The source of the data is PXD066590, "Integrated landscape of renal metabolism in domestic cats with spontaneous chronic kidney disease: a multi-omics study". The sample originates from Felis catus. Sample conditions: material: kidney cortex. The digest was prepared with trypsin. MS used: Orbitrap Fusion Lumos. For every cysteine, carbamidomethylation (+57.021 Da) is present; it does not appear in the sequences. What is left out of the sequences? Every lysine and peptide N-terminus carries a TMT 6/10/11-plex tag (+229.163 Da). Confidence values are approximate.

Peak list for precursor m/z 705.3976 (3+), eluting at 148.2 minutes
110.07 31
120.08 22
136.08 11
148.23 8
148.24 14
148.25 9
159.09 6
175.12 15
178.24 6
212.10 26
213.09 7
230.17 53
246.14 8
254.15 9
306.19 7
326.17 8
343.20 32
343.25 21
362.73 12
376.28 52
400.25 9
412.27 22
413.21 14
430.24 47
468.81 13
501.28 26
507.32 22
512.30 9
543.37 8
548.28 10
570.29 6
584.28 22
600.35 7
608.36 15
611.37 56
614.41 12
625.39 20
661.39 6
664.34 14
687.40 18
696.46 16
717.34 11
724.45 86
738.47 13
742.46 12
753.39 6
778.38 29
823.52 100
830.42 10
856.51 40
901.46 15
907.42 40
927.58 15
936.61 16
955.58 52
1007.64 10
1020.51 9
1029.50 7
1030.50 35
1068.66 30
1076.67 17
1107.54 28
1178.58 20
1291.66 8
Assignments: y1 = 175.12, y4 = 430.24, y5 = 501.28, y6 = 664.34, y7 = 778.38, y8 = 907.42, y9 = 1020.51, y10 = 1107.54, y11 = 1178.58, y12 = 1291.66, b1 = 343.25, b4 = 611.37, b5 = 724.45, b6 = 823.52, b7 = 936.61, b8 = 1007.64, y4-17 = 413.21, b9-18 = 1076.67, a5 = 696.46, int(PN) = 212.10, imm(Y) = 136.08, tag ion = 230.17
Likeliest peptide: LPNGLVIASLENYAPASR
P(correct): 99%
Runners-up: none
PTMs: only the fixed ones | Formula: C92[13C]4H157N24[15N]O28 | Calculated mass: 2113.1734 Da | Intensity explained: 50% | Cleavages seen: 13 of 17 | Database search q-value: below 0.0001 | Source protein: Ubiquinol-cytochrome c reductase core protein 2 (UQCRC2, A0ABI7YQ76) | Observed mass: 2113.171 Da | Residues whose order the peaks leave open: P2-G4, P15-S17